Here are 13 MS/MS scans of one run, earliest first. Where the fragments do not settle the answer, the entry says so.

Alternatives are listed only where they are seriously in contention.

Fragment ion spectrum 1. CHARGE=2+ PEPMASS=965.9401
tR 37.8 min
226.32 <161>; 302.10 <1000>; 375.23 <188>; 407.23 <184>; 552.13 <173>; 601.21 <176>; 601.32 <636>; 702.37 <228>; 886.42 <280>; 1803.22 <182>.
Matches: {"ASPANNEDVNSETPEVEK selected as M+1": "low"}
Explained peaks: {"375.23": "y3", "601.32": "y5", "702.37": "y6", "886.42": "y16^2+"}

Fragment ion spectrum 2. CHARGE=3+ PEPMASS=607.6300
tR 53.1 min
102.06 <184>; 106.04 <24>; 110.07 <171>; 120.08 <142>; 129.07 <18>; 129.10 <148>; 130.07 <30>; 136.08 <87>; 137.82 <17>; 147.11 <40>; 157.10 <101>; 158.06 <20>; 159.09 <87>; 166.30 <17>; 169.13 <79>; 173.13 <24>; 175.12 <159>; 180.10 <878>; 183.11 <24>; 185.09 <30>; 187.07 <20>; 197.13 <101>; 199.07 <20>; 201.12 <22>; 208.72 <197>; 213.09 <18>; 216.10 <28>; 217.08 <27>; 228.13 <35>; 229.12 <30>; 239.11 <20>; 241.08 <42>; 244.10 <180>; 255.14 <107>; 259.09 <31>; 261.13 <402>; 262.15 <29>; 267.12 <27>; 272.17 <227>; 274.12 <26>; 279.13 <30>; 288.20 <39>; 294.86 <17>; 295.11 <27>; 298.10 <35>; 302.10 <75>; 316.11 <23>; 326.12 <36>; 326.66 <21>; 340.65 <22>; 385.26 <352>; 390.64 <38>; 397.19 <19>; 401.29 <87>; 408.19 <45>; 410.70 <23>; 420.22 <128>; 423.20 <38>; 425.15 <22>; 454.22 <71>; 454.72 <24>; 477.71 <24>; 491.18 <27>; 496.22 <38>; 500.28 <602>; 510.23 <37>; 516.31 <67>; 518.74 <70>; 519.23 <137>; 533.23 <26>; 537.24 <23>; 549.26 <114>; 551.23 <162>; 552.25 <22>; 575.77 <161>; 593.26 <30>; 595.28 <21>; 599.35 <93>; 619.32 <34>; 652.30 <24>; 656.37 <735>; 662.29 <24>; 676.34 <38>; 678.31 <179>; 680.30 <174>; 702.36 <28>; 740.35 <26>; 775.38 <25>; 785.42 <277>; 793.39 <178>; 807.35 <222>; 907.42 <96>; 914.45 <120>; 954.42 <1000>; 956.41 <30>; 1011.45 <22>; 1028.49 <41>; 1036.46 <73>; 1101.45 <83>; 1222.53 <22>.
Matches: {"SPTHQ(+0.98)QLNEEGVDLPR": "fairly high", "SPTHQQ(+0.98)LNEEGVDLPR": "very low"}
Localization is not certain.
PTMs: deamidation on Q5; Elemental formula: C76H121N23O29; Error: -1.0 ppm; Explained intensity: 41%
Explained peaks, assuming the first: {"102.06": "imm(E)", "110.07": "imm(H)", "157.10": "a2", "175.12": "y1", "185.09": "b2", "255.14": "y2-17", "272.17": "y2", "316.11": "internal-EEG", "340.65": "b6^2+", "385.26": "y3", "397.19": "b7^2+", "423.20": "b4", "454.22": "b8^2+", "500.28": "y4", "510.23": "b9-17^2+", "518.74": "b9^2+", "552.25": "b5", "593.26": "internal-PTHQ(+0.98)Q", "599.35": "y5", "652.30": "b12-18^2+", "656.37": "y6", "662.29": "b6-18", "680.30": "b6", "775.38": "b7-18", "785.42": "y7", "793.39": "b7", "907.42": "b8", "914.45": "y8", "1028.49": "y9", "1036.46": "b9", "1222.53": "b11"}

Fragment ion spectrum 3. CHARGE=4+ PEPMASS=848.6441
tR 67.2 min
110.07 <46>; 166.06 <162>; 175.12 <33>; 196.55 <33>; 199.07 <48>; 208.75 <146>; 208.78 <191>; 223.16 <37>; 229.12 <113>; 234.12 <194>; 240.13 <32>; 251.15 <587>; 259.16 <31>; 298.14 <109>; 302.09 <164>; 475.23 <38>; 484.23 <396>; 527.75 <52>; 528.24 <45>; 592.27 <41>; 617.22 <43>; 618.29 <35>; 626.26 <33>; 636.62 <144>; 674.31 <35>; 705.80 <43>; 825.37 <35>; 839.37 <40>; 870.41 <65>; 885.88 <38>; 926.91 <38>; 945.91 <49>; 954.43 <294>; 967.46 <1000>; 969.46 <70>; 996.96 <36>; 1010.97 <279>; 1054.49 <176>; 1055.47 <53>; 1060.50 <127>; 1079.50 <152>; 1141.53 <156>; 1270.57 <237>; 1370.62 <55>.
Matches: {"IHPEDAKPTSENENSSNGLVESSPGTENFFR selected as M+2": "fairly high"}
PTMs: none; Elemental formula: C143H217N41O55; Explained intensity: 69%
Explained peaks: {"110.07": "imm(H)", "175.12": "y1", "223.16": "a2", "229.12": "internal-VE", "251.15": "b2", "475.23": "y8-18^2+", "484.23": "y8^2+", "527.75": "y9^2+", "592.27": "b5", "636.62": "b18^3+", "674.31": "b19^3+", "825.37": "b15^2+", "870.41": "y7", "945.91": "b18-17^2+", "954.43": "b18^2+", "967.46": "y8", "1010.97": "b19^2+", "1054.49": "y9", "1060.50": "b20^2+", "1141.53": "y10", "1270.57": "y11"}

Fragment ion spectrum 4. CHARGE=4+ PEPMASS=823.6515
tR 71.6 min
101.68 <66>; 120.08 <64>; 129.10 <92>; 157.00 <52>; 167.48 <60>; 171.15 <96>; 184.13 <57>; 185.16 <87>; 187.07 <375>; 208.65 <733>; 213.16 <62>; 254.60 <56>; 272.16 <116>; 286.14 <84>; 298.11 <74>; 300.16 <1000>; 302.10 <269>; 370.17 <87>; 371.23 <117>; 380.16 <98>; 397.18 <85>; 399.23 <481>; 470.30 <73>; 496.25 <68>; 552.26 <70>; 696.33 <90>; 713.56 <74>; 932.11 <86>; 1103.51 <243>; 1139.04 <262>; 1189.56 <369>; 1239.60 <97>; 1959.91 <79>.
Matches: {"GEIVVGGNSVTAGYFNNQEKTDEVYKVDEK selected as M+2": "low", "GEIVVGGN(+0.98)SVTAGYFNNQEKTDEVYKVDEK selected as M+1": "very low"}
The 1 Da shift has two readings: isotope or deamidation.
Explained peaks, assuming the first: {"120.08": "imm(F)", "129.10": "y1-18", "185.16": "internal-IV-28", "187.07": "b2", "213.16": "internal-IV", "272.16": "a3", "300.16": "b3", "371.23": "a4", "399.23": "b4", "1103.51": "y18^2+", "1139.04": "y19^2+", "1189.56": "y20^2+"}

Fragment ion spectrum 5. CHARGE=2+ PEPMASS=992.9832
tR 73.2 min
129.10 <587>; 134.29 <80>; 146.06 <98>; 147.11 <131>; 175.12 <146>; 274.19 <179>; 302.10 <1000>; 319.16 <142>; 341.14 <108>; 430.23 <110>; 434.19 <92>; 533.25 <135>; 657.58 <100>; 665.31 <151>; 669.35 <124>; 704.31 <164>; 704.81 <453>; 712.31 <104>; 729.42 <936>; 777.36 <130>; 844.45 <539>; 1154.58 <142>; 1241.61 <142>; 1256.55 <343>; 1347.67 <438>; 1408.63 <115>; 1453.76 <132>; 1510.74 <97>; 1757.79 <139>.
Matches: {"KVSDEANSYFN(+0.98)GLGVEVR": "fairly high"}
PTMs: deamidation on N11; Elemental formula: C86H133N23O31; Error: -1.0 ppm; Explained intensity: 46%; Source protein: Aminopeptidase P1 (APP1, F4JQH3)
Explained peaks: {"175.12": "y1", "274.19": "y2", "430.23": "b4", "704.81": "b13-18^2+", "729.42": "y7", "844.45": "y8", "1154.58": "y10", "1241.61": "y11", "1256.55": "b11", "1408.63": "b13-18", "1757.79": "y16"}

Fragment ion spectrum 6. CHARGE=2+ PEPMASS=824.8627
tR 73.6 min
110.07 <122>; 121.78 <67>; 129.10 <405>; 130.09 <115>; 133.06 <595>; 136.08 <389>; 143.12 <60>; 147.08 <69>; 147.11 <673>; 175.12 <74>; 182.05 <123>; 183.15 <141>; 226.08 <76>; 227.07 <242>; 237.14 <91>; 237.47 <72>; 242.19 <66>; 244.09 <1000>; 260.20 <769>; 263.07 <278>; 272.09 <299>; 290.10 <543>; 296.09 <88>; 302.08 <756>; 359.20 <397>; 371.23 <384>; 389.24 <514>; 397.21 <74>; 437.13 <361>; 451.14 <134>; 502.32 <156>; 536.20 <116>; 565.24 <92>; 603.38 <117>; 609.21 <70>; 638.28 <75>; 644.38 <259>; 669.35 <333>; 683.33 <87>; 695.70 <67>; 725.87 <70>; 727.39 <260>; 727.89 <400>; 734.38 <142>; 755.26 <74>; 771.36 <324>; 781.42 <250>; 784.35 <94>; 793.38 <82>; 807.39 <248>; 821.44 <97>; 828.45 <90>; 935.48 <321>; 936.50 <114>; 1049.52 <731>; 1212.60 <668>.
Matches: {"SSDM(+15.99)YNNW(+31.99)TIELK": "fairly high"}
PTMs: oxidation on M4 and dioxidation on W8; Elemental formula: C70H105N17O27S; Error: +1.3 ppm; Explained intensity: 49%
Explained peaks: {"129.10": "y1-18", "130.09": "y1-17", "136.08": "imm(Y)", "147.08": "a2", "147.11": "y1", "242.19": "y2-18", "260.20": "y2", "263.07": "internal-DM(+15.99)", "272.09": "b3-18", "290.10": "b3", "371.23": "y3-18", "389.24": "y3", "437.13": "b4", "502.32": "y4", "536.20": "b5-64", "603.38": "y5", "821.44": "y6", "935.48": "y7", "1049.52": "y8", "1212.60": "y9"}

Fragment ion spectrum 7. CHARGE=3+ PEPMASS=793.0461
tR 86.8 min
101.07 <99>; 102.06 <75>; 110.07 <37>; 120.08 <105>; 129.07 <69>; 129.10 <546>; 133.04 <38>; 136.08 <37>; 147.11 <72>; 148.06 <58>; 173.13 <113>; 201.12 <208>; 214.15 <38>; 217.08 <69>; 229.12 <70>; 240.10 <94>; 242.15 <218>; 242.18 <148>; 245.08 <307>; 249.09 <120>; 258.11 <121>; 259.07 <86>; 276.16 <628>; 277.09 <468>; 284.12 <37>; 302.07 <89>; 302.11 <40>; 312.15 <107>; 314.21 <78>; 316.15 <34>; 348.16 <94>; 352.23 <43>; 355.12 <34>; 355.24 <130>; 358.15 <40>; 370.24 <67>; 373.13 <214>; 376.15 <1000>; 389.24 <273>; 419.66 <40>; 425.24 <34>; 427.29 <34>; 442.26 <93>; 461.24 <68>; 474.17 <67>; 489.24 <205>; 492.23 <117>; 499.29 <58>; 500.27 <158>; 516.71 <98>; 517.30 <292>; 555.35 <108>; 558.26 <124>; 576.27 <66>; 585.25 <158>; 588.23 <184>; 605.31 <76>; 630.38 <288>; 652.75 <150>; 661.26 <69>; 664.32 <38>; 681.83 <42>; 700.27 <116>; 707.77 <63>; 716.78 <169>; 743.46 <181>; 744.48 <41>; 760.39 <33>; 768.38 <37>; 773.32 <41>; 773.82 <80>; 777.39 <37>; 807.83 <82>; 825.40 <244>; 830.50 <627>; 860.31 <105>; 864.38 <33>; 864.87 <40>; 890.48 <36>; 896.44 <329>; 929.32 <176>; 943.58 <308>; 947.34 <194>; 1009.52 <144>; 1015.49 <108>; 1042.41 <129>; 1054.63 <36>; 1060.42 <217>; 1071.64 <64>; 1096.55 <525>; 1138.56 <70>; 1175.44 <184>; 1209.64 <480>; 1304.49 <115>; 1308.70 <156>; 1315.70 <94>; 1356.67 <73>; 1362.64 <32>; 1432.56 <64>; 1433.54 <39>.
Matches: {"TSC(+57.02)HVDC(+57.02)SIDEQLSLIQLKE selected as M+2": "high"}
PTMs: carbamidomethylation on C3 and carbamidomethylation on C7; Elemental formula: C98H163N27O37S2; Explained intensity: 45%
Explained peaks: {"101.07": "imm(Q)", "102.06": "imm(E)", "110.07": "imm(H)", "133.04": "imm(C(cam))", "148.06": "y1", "276.16": "y2", "284.12": "b5-18^2+", "314.21": "internal-LSL", "316.15": "internal-SID", "355.12": "internal-DEQ-18", "355.24": "internal-LIQ", "370.24": "internal-QLK", "373.13": "internal-DEQ", "389.24": "y3", "427.29": "internal-LSLI", "442.26": "internal-QLSL", "474.17": "b8^2+", "499.29": "y4-18", "500.27": "y4-17", "517.30": "y4", "585.25": "b5", "588.23": "b10^2+", "630.38": "y5", "652.75": "b11^2+", "700.27": "b6", "707.77": "b12-18^2+", "716.78": "b12^2+", "743.46": "y6", "773.32": "b13^2+", "773.82": "b13^2+ 13C", "807.83": "b14-18^2+", "830.50": "y7", "860.31": "b7", "864.38": "b15-18^2+", "864.87": "b15-17^2+", "929.32": "b8-18", "943.58": "y8", "947.34": "b8", "1042.41": "b9-18", "1054.63": "y9-17", "1060.42": "b9", "1071.64": "y9", "1175.44": "b10", "1304.49": "b11", "1315.70": "y11", "1432.56": "b12"}

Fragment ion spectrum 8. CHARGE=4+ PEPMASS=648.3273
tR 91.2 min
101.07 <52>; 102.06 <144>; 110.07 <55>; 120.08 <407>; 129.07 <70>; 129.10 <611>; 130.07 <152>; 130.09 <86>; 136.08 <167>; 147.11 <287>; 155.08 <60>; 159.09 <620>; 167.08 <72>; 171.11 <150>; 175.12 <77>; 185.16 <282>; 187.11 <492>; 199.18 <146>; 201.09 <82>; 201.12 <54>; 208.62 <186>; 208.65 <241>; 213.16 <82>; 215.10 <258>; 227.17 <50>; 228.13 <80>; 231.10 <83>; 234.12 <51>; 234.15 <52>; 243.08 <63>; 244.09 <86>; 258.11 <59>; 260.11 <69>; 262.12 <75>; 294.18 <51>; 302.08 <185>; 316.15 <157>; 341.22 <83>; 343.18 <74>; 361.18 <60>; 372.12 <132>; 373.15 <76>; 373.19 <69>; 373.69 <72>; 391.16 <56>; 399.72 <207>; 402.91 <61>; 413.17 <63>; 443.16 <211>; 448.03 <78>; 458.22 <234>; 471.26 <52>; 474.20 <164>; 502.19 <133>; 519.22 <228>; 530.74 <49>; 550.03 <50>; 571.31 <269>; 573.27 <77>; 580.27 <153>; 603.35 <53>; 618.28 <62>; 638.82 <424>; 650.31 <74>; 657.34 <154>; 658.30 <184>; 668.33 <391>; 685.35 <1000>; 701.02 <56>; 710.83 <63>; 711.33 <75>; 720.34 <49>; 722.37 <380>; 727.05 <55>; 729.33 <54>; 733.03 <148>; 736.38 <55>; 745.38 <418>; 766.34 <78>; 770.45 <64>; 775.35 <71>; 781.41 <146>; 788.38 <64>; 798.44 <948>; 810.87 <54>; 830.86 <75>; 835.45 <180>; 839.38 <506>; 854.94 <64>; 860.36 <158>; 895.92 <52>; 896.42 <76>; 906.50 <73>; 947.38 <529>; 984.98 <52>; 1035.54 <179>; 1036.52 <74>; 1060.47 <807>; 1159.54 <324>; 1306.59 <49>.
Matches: {"KEEALNLLGAENFVISSDHDQMK selected as M+2": "high"}
PTMs: none; Elemental formula: C111H178N30O39S; Explained intensity: 58%
Explained peaks: {"101.07": "imm(Q)", "102.06": "imm(E)", "110.07": "imm(H)", "120.08": "imm(F)", "129.07": "internal-GA", "129.10": "y1-18", "130.09": "y1-17", "147.11": "y1", "171.11": "internal-LG", "185.16": "internal-VI-28", "199.18": "internal-LL-28", "201.09": "internal-EA", "201.12": "internal-IS", "213.16": "internal-VI", "227.17": "internal-LL", "228.13": "internal-LN", "234.12": "internal-NF-28", "244.09": "internal-EN", "258.11": "internal-GAE", "260.11": "internal-QM", "262.12": "internal-NF", "341.22": "internal-LNL", "343.18": "b6^2+", "391.16": "internal-ENF", "399.72": "b7^2+", "458.22": "b4", "474.20": "y8^2+", "530.74": "y9^2+", "571.31": "b5", "580.27": "y10^2+", "658.30": "y5", "668.33": "b6-17", "685.35": "b6", "710.83": "y12^2+", "711.33": "y12^2+ 13C", "766.34": "y13-18^2+", "775.35": "y13^2+", "781.41": "b7-17", "798.44": "b7", "810.87": "y14^2+", "830.86": "y15-17^2+", "839.38": "y15^2+", "860.36": "y7", "895.92": "y16^2+", "896.42": "y16^2+ 13C", "947.38": "y8", "1060.47": "y9", "1159.54": "y10"}

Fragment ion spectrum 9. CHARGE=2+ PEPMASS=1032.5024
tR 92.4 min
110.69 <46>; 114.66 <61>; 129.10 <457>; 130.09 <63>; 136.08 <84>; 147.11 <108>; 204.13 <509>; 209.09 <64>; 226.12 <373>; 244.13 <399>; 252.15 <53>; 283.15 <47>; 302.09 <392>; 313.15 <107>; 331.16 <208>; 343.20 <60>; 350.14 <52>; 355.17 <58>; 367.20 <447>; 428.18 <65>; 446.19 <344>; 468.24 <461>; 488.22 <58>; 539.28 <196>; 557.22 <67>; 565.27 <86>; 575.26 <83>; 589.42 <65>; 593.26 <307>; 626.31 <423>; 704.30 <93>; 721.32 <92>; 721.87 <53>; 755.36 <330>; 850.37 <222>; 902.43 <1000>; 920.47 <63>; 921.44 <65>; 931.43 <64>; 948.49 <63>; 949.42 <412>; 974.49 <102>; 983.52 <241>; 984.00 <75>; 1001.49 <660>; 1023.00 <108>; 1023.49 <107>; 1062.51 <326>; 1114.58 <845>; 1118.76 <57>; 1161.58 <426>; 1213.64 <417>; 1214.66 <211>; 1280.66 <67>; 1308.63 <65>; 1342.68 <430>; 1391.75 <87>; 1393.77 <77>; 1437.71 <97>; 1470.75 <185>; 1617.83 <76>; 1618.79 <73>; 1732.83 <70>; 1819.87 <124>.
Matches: {"DKSDFQEVLVFESATYGK selected as M+1": "high"}
PTMs: none; Elemental formula: C93H139N21O32; Explained intensity: 83%
Explained peaks: {"129.10": "y1-18", "130.09": "y1-17", "136.08": "imm(Y)", "147.11": "y1", "204.13": "y2", "226.12": "b2-18", "244.13": "b2", "313.15": "b3-18", "331.16": "b3", "350.14": "internal-SDF", "367.20": "y3", "428.18": "b4-18", "446.19": "b4", "468.24": "y4", "539.28": "y5", "593.26": "b5", "626.31": "y6", "704.30": "b6-17", "721.32": "b6", "755.36": "y7", "850.37": "b7", "902.43": "y8", "921.44": "b16-18^2+", "931.43": "b8-18", "949.42": "b8", "974.49": "y17^2+", "1001.49": "y9", "1023.00": "parent-18^2+", "1023.49": "parent-17^2+", "1062.51": "b9", "1114.58": "y10", "1161.58": "b10", "1213.64": "y11", "1280.66": "a11", "1308.63": "b11", "1342.68": "y12", "1470.75": "y13", "1617.83": "y14", "1732.83": "y15", "1819.87": "y16"}

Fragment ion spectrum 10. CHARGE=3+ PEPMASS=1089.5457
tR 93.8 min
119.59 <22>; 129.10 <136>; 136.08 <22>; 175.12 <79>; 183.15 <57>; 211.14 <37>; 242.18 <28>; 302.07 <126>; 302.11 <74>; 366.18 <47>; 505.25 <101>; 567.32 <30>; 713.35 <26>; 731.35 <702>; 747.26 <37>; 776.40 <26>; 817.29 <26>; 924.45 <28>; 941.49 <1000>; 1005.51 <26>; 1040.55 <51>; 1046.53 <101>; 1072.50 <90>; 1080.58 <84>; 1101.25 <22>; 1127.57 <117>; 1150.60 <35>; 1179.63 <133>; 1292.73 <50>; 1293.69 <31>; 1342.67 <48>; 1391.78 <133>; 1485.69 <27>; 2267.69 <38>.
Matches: {"IKPLQNDDGVVIVC(+57.02)IDDNESVPIPEGC(+57.02)LR selected as M+2": "fairly high"}
PTMs: carbamidomethylation on C14 and carbamidomethylation on C27; Elemental formula: C139H230N38O48S2; Explained intensity: 76%
Explained peaks: {"175.12": "y1", "183.15": "internal-PL-28", "211.14": "internal-PL", "242.18": "b2", "366.18": "y6^2+", "505.25": "y4", "713.35": "y6-18", "731.35": "y6", "776.40": "b14^2+", "924.45": "y8-17", "941.49": "y8", "1040.55": "y9", "1080.58": "b10", "1127.57": "y10", "1179.63": "b11", "1292.73": "b12", "1391.78": "b13", "1485.69": "y13"}

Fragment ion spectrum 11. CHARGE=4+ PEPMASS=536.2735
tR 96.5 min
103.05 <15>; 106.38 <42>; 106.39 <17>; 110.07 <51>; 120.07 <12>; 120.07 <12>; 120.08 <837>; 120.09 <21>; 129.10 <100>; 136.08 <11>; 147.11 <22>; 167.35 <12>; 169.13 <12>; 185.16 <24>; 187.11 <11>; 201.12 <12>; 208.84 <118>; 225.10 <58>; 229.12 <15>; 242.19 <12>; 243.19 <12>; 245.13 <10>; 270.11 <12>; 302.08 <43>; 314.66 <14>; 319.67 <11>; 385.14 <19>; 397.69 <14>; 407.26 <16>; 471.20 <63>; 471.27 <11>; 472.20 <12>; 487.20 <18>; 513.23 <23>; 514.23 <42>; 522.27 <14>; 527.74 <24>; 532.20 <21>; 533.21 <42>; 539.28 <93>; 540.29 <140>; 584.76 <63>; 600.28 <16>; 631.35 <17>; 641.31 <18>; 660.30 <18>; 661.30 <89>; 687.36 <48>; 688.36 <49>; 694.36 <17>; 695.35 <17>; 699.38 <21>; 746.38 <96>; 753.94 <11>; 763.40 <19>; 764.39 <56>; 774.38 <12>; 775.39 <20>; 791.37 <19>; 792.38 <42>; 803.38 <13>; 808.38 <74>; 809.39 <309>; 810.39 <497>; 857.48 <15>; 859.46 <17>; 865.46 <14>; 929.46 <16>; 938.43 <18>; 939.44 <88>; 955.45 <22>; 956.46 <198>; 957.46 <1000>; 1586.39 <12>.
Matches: {"SHVGHFEM(+15.99)LNLLDSHFLK selected as M+2": "high"}
PTMs: oxidation on M8; Elemental formula: C97H146N26O27S; Explained intensity: 28%
Explained peaks: {"110.07": "imm(H)", "120.08": "imm(F)", "129.10": "y1-18", "147.11": "y1", "225.10": "b2", "242.19": "y2-18", "397.69": "b7^2+", "407.26": "y3", "471.20": "b8^2+", "487.20": "internal-DSHF", "527.74": "b9^2+", "584.76": "b10^2+", "631.35": "y5", "641.31": "b11^2+", "746.38": "y6", "859.46": "y7"}

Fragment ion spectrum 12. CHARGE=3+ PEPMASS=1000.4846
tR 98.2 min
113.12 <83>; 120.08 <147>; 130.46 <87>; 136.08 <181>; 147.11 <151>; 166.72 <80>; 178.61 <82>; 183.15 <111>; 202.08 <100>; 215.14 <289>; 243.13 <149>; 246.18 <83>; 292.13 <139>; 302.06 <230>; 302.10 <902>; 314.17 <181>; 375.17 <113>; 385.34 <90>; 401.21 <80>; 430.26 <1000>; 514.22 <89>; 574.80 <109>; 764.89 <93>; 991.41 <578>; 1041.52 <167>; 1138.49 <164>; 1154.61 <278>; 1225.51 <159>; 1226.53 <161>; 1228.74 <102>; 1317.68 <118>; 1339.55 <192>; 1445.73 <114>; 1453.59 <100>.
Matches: {"EIAVVTHSGFLYQTLNSFGNDC(+57.02)DPSVK selected as M+1": "high"}
PTMs: carbamidomethylation on C22; Elemental formula: C132H200N34O44S; Explained intensity: 64%
Explained peaks: {"120.08": "imm(F)", "136.08": "imm(Y)", "147.11": "y1", "202.08": "internal-NS", "215.14": "a2", "243.13": "b2", "246.18": "y2", "292.13": "internal-YQ", "314.17": "b3", "430.26": "y4", "764.89": "b14-18^2+", "991.41": "y9", "1041.52": "b10", "1138.49": "y10", "1154.61": "b11", "1225.51": "y11", "1317.68": "b12", "1339.55": "y12", "1445.73": "b13"}

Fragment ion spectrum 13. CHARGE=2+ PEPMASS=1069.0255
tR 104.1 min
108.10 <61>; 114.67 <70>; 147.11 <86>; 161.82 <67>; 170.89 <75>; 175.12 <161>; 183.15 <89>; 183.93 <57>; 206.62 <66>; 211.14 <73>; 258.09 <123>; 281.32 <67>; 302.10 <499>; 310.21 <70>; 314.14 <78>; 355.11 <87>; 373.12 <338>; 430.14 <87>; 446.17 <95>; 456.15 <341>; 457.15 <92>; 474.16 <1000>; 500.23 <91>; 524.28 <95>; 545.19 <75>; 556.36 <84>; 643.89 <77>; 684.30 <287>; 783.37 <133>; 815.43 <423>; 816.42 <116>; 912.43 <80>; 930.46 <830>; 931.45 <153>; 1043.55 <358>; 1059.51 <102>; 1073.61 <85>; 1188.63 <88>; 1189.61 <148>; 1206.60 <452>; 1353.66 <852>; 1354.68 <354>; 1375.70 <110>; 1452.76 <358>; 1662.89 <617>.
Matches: {"C(+57.02)PDTPIVFYIN(+0.98)GNGGLLER selected as M+1": "fairly high"}
PTMs: carbamidomethylation on C1 and deamidation on N11; Elemental formula: C95H146N24O30S; Explained intensity: 74%
Explained peaks: {"175.12": "y1", "183.15": "internal-PI-28", "211.14": "internal-PI", "258.09": "b2", "310.21": "internal-PIV", "314.14": "internal-PDT", "355.11": "b3-18", "373.12": "b3", "446.17": "a4", "456.15": "b4-18", "474.16": "b4", "684.30": "b6", "783.37": "b7", "815.43": "y8", "912.43": "b8-18", "930.46": "y9", "931.45": "y17-17^2+", "1043.55": "y10", "1059.51": "parent-18^2+", "1206.60": "b10", "1353.66": "y12", "1452.76": "y13", "1662.89": "y15"}

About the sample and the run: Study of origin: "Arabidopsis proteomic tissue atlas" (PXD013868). Sample species: Arabidopsis thaliana. Sample details: strain: Columbia-0; genotype: wild type. The enzyme used for digestion was trypsin. Peptides were fragmented with HCD and the spectra were recorded on Q Exactive HF.